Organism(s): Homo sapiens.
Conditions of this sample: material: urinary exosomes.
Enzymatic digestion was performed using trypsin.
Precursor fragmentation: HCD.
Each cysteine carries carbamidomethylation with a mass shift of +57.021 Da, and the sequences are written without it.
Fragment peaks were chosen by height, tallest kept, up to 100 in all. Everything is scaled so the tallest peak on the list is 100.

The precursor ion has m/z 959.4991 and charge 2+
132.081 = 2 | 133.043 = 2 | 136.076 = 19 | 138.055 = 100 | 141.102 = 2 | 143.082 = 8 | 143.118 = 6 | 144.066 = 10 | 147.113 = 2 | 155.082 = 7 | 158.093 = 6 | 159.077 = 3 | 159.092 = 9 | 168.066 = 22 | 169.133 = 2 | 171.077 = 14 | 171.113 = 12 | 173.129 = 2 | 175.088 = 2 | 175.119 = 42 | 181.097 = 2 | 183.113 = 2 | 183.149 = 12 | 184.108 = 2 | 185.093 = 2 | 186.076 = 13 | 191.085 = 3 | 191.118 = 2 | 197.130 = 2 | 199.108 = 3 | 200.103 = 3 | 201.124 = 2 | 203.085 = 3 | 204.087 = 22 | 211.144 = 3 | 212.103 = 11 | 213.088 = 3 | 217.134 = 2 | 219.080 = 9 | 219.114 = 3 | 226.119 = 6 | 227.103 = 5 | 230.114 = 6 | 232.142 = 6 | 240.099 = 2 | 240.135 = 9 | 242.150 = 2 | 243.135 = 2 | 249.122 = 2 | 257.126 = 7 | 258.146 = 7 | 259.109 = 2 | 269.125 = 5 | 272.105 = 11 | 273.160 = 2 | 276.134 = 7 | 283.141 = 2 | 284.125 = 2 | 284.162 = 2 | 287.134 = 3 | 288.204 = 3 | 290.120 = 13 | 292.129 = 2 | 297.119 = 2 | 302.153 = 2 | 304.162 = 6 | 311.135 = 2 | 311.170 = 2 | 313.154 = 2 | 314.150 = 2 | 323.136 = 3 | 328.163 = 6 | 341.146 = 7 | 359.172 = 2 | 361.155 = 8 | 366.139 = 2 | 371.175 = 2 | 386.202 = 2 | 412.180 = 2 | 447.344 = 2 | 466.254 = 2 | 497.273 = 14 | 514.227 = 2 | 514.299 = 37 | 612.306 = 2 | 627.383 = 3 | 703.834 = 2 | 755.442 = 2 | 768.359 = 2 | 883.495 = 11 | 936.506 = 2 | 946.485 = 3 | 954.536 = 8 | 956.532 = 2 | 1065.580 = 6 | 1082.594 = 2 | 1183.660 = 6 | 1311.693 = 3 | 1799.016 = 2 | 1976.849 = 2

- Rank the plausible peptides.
  VASMAFQTQAGAQIPIER [0.99]

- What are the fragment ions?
  175.119 y1; 304.162 y2; 514.299 y4; 627.383 y5; 755.442 y6; 883.495 y8; 954.536 y9; 1082.594 y10; 1311.693 y12; 171.113 b2; 258.146 b3; 158.093 y1-NH3; 287.134 y2-NH3; 497.273 y4-NH3; 1065.580 y10-NH3; 240.135 b3-H2O; 371.175 b4-H2O; 143.118 a2; 200.103 int. AGA; 257.126 int. QAG; 272.105 int. ASM-H2O; 290.120 int. ASM; 328.163 int. QAGA; 361.155 int. ASMA

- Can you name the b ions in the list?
  b2 and b3.

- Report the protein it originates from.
  Polycystin-1 (PKD1, P98161), residues 2848 to 2865.